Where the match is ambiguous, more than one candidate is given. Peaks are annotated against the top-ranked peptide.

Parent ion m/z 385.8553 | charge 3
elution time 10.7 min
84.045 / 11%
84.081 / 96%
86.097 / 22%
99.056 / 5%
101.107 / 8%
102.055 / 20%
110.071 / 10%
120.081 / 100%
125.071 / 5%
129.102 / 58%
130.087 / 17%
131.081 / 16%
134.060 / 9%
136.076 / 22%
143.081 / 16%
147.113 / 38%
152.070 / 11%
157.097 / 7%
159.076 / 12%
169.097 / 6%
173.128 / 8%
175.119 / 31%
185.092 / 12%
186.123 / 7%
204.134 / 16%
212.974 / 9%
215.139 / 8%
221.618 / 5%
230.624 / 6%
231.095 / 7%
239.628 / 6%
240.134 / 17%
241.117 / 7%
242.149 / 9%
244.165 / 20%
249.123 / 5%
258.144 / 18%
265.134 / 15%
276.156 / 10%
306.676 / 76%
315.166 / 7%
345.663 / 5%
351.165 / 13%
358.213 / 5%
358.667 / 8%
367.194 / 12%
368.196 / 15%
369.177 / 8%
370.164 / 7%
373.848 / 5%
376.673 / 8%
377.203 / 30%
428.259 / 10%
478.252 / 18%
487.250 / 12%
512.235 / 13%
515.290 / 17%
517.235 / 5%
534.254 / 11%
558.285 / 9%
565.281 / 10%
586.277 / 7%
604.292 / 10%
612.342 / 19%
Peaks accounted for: 147.113 [y1+ +K]; 276.156 [y2+ +E]; 377.203 [y3+ +T]; 478.252 [y4+ +T]; 239.628 [y4++]; 565.281 [y5+ +S]; 258.144 [b2+ +KE]; 534.254 [b4+ +EF]; 129.102 [y1-H2O+]; 130.087 [y1-NH3+]; 230.624 [y4-H2O++]; 604.292 [y6-H2O+]; 376.673 [y7-NH3++]; 240.134 [b2-H2O+]; 241.117 [b2-NH3+]; 369.177 [b3-H2O+]; 370.164 [b3-NH3+]; 185.092 [b3-H2O++]; 101.107 [a1+]; 84.045 [imm E-H2O]; 84.081 [imm K-NH3]; 102.055 [imm E]; 120.081 [imm F]
Candidate: KEEFGSTTEK
Reliability: 0.99
PTMs: none
Formula: C49H78N12O20
Theoretical neutral mass: 1154.5455 Da
Backbone bonds with an ion: 7 of 9
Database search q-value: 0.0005
Protein's organism: Bos taurus
Stretches of unproven order: K1-E2, E3-F4

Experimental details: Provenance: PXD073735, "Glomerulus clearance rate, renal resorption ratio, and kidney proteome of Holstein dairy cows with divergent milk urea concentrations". Biological source: Bos taurus. Sample details: strain: German Holstein; material: kidney cortex and medulla; medium: total mixed ration, 15% crude protein. The enzyme used for digestion was trypsin. The mass spectrometer was Q Exactive HF.